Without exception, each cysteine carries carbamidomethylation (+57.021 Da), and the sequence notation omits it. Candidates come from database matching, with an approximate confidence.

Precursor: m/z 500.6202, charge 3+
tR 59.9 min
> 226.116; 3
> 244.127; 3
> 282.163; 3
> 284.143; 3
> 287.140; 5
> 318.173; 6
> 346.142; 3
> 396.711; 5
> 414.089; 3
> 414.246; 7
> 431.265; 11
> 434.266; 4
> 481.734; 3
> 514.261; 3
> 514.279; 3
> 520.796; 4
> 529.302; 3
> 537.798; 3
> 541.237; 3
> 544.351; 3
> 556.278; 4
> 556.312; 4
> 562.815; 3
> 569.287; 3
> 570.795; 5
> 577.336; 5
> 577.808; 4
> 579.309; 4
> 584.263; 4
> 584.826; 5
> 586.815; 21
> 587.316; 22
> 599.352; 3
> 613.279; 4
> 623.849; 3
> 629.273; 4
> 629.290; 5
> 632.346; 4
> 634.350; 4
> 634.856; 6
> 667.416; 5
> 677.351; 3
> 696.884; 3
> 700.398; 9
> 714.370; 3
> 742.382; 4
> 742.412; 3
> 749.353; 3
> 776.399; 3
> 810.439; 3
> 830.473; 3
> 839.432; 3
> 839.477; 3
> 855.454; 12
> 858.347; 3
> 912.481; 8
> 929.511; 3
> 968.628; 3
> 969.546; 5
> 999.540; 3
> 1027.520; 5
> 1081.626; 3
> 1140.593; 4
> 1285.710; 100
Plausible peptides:
1) TLIDEDRIILGNK, secure
Modified residues: none
Molecular formula: C65H114N18O22
Cleavages seen: 6 of 12
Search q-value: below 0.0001
Protein match: Alanine--tRNA ligase (alaS, A5FIP9)
Precursor neutral mass: 1498.839 Da
Peak identities:
1285.710	y11
587.316	y10²⁺+i
586.815	y10²⁺
431.265	y4
634.856	y11-NH3²⁺
318.173	y3
520.796	y9-NH3²⁺
634.350	y11-H2O²⁺
577.808	y10-H2O²⁺
529.302	y9²⁺
244.127	y2-NH3
544.351	y5
514.261	internal EDRI

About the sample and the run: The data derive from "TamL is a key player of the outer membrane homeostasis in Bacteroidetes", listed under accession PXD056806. This sample is of Flavobacterium johnsoniae origin. Sample details: medium: CYE medium. Proteins were digested with trypsin. The instrument used was timsTOF Pro.